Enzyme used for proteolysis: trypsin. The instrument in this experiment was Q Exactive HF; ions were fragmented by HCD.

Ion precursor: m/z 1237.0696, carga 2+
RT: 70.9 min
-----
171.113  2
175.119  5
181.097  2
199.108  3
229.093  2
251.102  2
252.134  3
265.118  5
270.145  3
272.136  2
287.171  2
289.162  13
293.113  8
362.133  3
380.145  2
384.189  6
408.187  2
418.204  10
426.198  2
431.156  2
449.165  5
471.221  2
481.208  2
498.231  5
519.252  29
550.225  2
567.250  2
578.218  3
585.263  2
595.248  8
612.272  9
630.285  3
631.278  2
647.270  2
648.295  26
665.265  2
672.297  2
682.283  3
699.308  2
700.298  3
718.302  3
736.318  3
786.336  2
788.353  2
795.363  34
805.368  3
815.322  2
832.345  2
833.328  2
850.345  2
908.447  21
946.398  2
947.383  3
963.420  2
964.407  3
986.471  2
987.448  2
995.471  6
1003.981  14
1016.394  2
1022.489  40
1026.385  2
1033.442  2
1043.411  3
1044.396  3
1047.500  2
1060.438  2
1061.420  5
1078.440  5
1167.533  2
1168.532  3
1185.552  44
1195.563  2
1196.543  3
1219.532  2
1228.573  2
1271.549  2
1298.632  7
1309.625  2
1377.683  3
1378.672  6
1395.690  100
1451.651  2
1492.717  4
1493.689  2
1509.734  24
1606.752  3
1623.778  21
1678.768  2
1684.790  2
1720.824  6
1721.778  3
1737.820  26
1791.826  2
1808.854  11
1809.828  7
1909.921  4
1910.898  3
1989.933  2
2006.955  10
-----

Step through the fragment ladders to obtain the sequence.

The neutral mass calculated from the precursor m/z 1237.0696 and charge 2+ is 2472.125 Da.

The y ladder begins at 19.018 (water plus a proton) and is read from the C-terminus:
y1 175.119: +156.101 = R
y2 289.162: +114.043 = N
y3 418.204: +129.042 = E
y4 519.252: +101.048 = T
y5 648.295: +129.043 = E
y6 795.363: +147.068 = F
y7 908.447: +113.084 = L/I
y8 1022.489: +114.042 = N
y9 1185.552: +163.063 = Y
y10 1298.632: +113.080 = L/I
y11 1395.690: +97.058 = P
y12 1509.734: +114.044 = N
y13 1623.778: +114.044 = N
y14 1737.820: +114.042 = N
y15 1808.854: +71.034 = A
y17 2006.955: +198.101 = maybe P + T; order not shown
What is left from the last y ion to MH+: 466.18 = residues left unassigned

Series: b; read from: N-terminus; start: a proton (1.007):
b2 293.113: +292.106 = maybe E + Y; order not shown
b3 380.145: +87.032 = S
b ion 736.318: +356.173 = residues left unassigned
b ion 964.407: +228.089 = maybe M + P, or N + N; order not shown
b ion 1078.440: +114.033 = N
b ion 1451.651: +373.211 = residues left unassigned
b ion 1678.768: +227.117 = maybe L/I + N, or Q + V; order not shown

b 380.145 plus y 2006.955 differs from the neutral mass plus two protons by 87.04 = S

So far the sequence reads [gap 292.106]SS[gap 198.101]ANNNPLYNLFETENR, with masses in place of the unread parts. L = Leu or Ile.

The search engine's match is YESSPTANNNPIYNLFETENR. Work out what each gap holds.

YE weighs 292.106, for the gap of 292.106.
PT weighs 198.100, for the gap of 198.101.
The peptide's calculated mass is 2472.119 Da.

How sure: high
Labelled peaks: 175.12 (y1); 289.16 (y2); 418.20 (y3); 519.25 (y4); 648.30 (y5); 795.36 (y6); 908.45 (y7); 1022.49 (y8); 1185.55 (y9); 1298.63 (y10); 1395.69 (y11); 1509.73 (y12); 1623.78 (y13); 1737.82 (y14); 1808.85 (y15); 2006.96 (y17); 1003.98 (y17++); 1047.50 (y18++); 293.11 (b2); 380.15 (b3); 736.32 (b7); 964.41 (b9); 1078.44 (b10); 1451.65 (b13); 1678.77 (b15); 272.14 (y2-NH3); 630.29 (y5-H2O); 1167.53 (y9-H2O); 1168.53 (y9-NH3); 1377.68 (y11-H2O); 1378.67 (y11-NH3); 1492.72 (y12-NH3); 1606.75 (y13-NH3); 1791.83 (y15-NH3); 1989.93 (y17-NH3); 995.47 (y17-NH3++); 362.13 (b3-H2O); 449.17 (b4-H2O); 647.27 (b6-H2O); 718.30 (b7-H2O); 832.35 (b8-H2O); 833.33 (b8-NH3); 946.40 (b9-H2O); 947.38 (b9-NH3); 1060.44 (b10-H2O); 1061.42 (b10-NH3); 1271.55 (b12-NH3); 265.12 (a2); 171.11 (PT-CO internal); 181.10 (PT-H2O internal); 199.11 (PT internal); 229.09 (NN internal); 252.13 (PTA-H2O internal); 270.15 (PTA internal); 384.19 (PTAN internal); 498.23 (PTANN internal); 612.27 (PTANNN internal)